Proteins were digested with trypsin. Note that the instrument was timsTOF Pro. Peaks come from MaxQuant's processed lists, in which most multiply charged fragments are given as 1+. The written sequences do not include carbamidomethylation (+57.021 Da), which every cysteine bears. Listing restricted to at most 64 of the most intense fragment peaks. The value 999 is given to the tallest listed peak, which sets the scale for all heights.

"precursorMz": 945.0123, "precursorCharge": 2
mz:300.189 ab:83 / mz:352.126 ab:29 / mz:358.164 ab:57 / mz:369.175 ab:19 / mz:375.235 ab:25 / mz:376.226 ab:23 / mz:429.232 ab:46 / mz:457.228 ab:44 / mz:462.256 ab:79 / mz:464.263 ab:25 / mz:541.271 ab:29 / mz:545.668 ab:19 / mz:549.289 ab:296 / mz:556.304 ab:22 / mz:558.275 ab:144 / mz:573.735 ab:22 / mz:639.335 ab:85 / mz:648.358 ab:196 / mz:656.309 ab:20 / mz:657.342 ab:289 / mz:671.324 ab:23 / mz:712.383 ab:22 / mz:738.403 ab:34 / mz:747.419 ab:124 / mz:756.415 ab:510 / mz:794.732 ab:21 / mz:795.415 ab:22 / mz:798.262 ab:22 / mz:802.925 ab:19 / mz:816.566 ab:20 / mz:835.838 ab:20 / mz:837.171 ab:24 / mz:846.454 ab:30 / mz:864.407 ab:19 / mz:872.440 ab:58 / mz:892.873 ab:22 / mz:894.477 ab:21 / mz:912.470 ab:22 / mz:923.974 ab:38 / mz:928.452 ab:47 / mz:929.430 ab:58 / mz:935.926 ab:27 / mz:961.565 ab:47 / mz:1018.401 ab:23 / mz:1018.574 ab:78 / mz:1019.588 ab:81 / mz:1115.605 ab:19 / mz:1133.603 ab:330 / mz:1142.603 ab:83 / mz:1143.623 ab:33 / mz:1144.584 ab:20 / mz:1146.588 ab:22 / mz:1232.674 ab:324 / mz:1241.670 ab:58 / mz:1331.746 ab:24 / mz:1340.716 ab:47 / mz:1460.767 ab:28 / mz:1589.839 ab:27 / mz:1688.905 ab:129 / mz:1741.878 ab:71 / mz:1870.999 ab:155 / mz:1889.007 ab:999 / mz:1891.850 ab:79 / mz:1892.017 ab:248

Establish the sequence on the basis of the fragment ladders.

Precursor: m/z 945.0123; charge: 2+; neutral mass: 1888.010 Da.

y series, C-terminal residue first, counted from water plus a proton (19.018):
y 462.256: +443.238 = an unread stretch
y 549.289: +87.033 = S
y 648.358: +99.069 = V
y 747.419: +99.061 = V
y 961.565: +214.146 = a gap that fits L/I + T (order open)
y 1018.574: +57.009 = G
y 1133.603: +115.029 = D
y 1232.674: +99.071 = V
y 1331.746: +99.072 = V
y 1589.839: +258.093 = perhaps E + E
y 1688.905: +99.066 = V
Mass difference, last y ion to MH+: 200.11 = a gap that fits L/I + S, or T + V (order open)

b ladder from the N-terminus, baseline proton = 1.007:
b 300.189: +299.182 = a gap that fits L/I + W (order open)
b 429.232: +129.043 = E
b 558.275: +129.043 = E
b 657.342: +99.067 = V
b 756.415: +99.073 = V
b 928.452: +172.037 = a gap that fits D + G (order open)
b 1142.603: +214.151 = a gap that fits L/I + T (order open)
b 1241.670: +99.067 = V

Partial sequence: [gap 200.11]VEEVVDG[gap 214.151]VVS[gap 443.238].

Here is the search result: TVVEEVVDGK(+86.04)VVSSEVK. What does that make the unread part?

TV accounts for the 200.11 gap (calc. 200.116).
K(+86.04) accounts for the 214.151 gap (calc. 214.132).
SEVK accounts for the 443.238 gap (calc. 443.238).
Whole peptide: calculated 1888.004 Da, measured 1888.010.

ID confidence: 90%
Fragment assignments:
* 462.26 = y4
* 549.29 = y5
* 648.36 = y6
* 747.42 = y7
* 961.57 = y8
* 1018.57 = y9
* 1133.60 = y10
* 1232.67 = y11
* 1331.75 = y12
* 1460.77 = y13
* 1589.84 = y14
* 795.42 = y14²⁺
* 1688.91 = y15
* 894.48 = y16²⁺
* 300.19 = b3
* 429.23 = b4
* 558.28 = b5
* 657.34 = b6
* 756.42 = b7
* 928.45 = b9
* 1142.60 = b10
* 1241.67 = b11
* 1340.72 = b12
* 1115.61 = y10-H2O
* 639.34 = b6-H2O
* 738.40 = b7-H2O
* 1889.01 = p
* 457.23 = internal VVEE